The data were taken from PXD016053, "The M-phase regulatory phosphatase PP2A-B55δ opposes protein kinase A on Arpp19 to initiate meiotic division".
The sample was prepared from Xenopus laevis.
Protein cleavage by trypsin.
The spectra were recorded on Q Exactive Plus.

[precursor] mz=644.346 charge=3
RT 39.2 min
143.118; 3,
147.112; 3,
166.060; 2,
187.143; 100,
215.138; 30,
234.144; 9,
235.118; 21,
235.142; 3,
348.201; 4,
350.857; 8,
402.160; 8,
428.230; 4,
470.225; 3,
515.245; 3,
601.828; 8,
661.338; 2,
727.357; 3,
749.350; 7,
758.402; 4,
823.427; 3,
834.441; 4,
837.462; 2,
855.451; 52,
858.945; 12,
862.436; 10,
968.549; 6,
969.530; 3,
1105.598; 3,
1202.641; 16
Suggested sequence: TLASENIPHLPPGGELASK, secure
Cleavages seen: 8 of 18; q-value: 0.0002
Interpreted peaks:
y1: 147.11
y2: 234.14
y8: 758.40
y9: 855.45
y9++: 428.23
y11: 1105.60
y12: 1202.64
y12++: 601.83
y16++: 823.43
y17++: 858.95
b2: 215.14
a2: 187.14
int(PH): 235.12
int(IPH): 348.20
int(ASEN): 402.16